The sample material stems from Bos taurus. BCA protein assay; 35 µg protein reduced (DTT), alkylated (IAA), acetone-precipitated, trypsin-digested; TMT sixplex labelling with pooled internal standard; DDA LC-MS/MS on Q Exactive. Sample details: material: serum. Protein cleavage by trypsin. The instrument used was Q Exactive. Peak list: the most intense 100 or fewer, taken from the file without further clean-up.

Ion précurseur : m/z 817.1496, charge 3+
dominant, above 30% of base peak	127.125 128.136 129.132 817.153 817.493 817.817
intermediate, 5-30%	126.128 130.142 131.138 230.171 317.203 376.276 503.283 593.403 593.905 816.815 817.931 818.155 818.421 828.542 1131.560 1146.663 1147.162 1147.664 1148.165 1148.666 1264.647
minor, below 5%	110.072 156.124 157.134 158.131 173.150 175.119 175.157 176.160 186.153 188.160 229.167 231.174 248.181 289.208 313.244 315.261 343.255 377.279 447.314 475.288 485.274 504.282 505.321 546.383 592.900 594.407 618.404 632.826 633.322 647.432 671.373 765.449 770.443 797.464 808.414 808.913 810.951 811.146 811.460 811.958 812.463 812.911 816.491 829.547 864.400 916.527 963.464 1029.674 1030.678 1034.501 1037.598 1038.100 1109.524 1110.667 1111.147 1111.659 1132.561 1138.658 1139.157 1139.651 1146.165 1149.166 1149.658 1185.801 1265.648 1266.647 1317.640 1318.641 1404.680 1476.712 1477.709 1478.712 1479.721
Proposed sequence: [+229.1629]-LK[+229.1629]EC[+57.0215]C[+57.0215]DK[+229.1629]PLLEK[+229.1629]
Assignment confidence: 0.99
Mods: a TMT 6/10/11-plex tag on the N-terminus, a TMT 6/10/11-plex tag on K2, carbamidomethylation on C4, carbamidomethylation on C5, a TMT 6/10/11-plex tag on K7 and a TMT 6/10/11-plex tag on K12
Monoisotopic mass: 2448.4256 Da
Cleavages seen: 7 of 11
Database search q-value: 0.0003
Protein match: Albumin (ALB, P02769)
Residues: 298-309
Protein's organism: Bos taurus
Measured neutral mass: 2448.427 Da
Residues the ladder does not order: K2-E3, C4-D6, P8-L9
Peak annotations: y1 +K[+229.1629] at 376.276 | y2 +E at 505.321 | y3 +L at 618.404 | y5 +PL at 828.542 | y6 +K[+229.1629] at 1185.801 | y6^2 at 593.403 | y9^2 +C[+57.0215]C[+57.0215]D at 810.951 | b1 +[+229.1629]-L at 343.255 | b6 at 1264.647 | b6^2 at 632.826 | b7^2 +K[+229.1629] at 811.460 | b9^2 +PL at 916.527 | b11^2 +LE at 1037.598 | a1 at 315.261 | p-H2O^3 at 811.146 | p^3 at 817.153 | internal C[+57.0215]DK[+229.1629] at 633.322 | tag ion at 230.171 | reporter at 126.128 | reporter at 127.125 | reporter at 128.136 | reporter at 129.132 | reporter at 130.142 | reporter at 131.138 | tag ion isotope at 231.174 | y1 isotope at 377.279 | y6^2 isotope at 593.905 | y6^2 2nd isotope at 594.407 | b7^2 isotope at 811.958 | b7^2 2nd isotope at 812.463 | p^3 isotope at 817.493 | y5 isotope at 829.547 | b11^2 isotope at 1038.100 | b6 isotope at 1265.648 | b6 2nd isotope at 1266.647